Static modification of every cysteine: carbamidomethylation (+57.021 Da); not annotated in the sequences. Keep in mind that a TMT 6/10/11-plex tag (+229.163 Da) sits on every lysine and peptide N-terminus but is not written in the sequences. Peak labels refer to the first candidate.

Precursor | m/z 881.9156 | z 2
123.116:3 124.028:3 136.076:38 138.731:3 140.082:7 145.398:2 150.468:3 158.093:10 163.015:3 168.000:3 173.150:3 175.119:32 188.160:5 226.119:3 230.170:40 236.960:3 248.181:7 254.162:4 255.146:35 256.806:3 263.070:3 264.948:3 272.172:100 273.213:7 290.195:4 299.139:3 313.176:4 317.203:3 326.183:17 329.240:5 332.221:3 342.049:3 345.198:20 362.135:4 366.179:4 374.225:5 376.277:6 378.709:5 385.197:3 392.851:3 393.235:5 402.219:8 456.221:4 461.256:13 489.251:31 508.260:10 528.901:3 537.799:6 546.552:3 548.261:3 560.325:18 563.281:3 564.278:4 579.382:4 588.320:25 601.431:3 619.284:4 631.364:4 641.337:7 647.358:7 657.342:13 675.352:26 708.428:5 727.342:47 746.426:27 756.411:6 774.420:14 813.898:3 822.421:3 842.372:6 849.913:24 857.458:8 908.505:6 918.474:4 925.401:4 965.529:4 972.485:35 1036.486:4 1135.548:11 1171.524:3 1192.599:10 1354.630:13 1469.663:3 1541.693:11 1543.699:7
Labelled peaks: 175.12 is y1 +R, 272.17 is y2 +P, 564.28 is y4 +YE, 727.34 is y5 +Y, 842.37 is y6 +D, 345.20 is b1 +D, 402.22 is b2 +G, 489.25 is b3 +S, 588.32 is b4 +V, 675.35 is b5 +S, 774.42 is b6 +V, 1036.49 is b8 +M(+15.99)D, 158.09 is y1-17, 254.16 is y2-18, 255.15 is y2-17, 925.40 is y7-64, 1354.63 is y12-64, 657.34 is b5-18, 756.41 is b6-18, 857.46 is b7-64, 972.49 is b8-64, 1135.55 is b9-64, 317.20 is a1, 374.23 is a2, 461.26 is a3, 560.33 is a4, 647.36 is a5, 746.43 is a6, 849.91 is parent-64^2, 263.07 is M(+15.99)D internal, 136.08 is Y immonium, 230.17 is intact tag
Candidates: {"DGSVSVM(+15.99)DYYEPR": "99%"}
Formula: C73[13C]4H116N17[15N]O27S
Calculated monoisotopic mass: 1761.8083 Da
Intensity explained: 72%
Bond coverage: 11 of 12
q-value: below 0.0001
Protein match: CD109 antigen (Cd109, Q8R422)
Protein's organism: Mus musculus
Neutral mass: 1761.817 Da
Another precursor seems to contribute: VLHEAEGHIVTCETNTGEVYR (3+), giving 579.38 is b3, 708.43 is b4, 908.51 is b6, 965.53 is b7

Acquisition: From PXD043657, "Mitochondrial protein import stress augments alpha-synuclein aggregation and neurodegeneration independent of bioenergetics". Sample organism: Mus musculus. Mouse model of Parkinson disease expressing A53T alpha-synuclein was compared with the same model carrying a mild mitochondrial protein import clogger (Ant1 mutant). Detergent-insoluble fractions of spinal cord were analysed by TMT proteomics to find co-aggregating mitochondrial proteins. Experimental condition: material: spinal cord, Triton X-100 insoluble fraction; extract: 0.5% Triton X-100 insoluble fraction. The proteins had been digested by trypsin. The instrument in this experiment was Orbitrap Fusion Lumos.